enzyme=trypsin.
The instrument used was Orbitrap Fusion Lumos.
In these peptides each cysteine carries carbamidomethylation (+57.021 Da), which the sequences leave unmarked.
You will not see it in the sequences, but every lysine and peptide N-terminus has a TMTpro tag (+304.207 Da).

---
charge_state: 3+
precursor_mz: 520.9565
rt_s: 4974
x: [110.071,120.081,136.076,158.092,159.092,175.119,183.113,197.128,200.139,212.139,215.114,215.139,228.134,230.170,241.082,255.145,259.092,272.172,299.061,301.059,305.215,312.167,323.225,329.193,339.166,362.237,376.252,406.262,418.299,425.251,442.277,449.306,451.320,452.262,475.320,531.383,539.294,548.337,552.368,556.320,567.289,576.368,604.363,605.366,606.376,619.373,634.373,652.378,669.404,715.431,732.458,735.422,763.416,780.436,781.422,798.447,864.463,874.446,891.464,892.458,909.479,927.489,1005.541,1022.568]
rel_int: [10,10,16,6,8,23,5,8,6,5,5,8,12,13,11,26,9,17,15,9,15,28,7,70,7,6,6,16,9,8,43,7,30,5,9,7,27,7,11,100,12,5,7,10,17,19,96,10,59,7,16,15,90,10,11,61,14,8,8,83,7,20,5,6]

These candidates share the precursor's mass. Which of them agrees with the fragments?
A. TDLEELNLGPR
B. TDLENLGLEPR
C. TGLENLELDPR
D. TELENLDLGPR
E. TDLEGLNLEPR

Best fit: A
b and y ions matched: 13 for A, 7 for B, 4 for C, 6 for D and 7 for E.

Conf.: almost certain, 99%
Peak annotations:
158.092: y1-NH3
175.119: y1
200.139: internal LN-CO
228.134: internal LN
241.082: internal EE-H2O
255.145: y2-NH3
259.092: internal EE
272.172: y2
305.215: whole tag
312.167: y3-NH3
329.193: y3
406.262: b1
425.251: y4-NH3
442.277: y4
539.294: y5-NH3
556.320: y5
606.376: a3
634.373: b3
652.378: y6-NH3
669.404: y6
735.422: a4
763.416: b4
780.436: y7-H2O
781.422: y7-NH3
798.447: y7
864.463: a5
874.446: b5-H2O
892.458: b5
909.479: y8-H2O
927.489: y8
1005.541: b6
1022.568: y9-H2O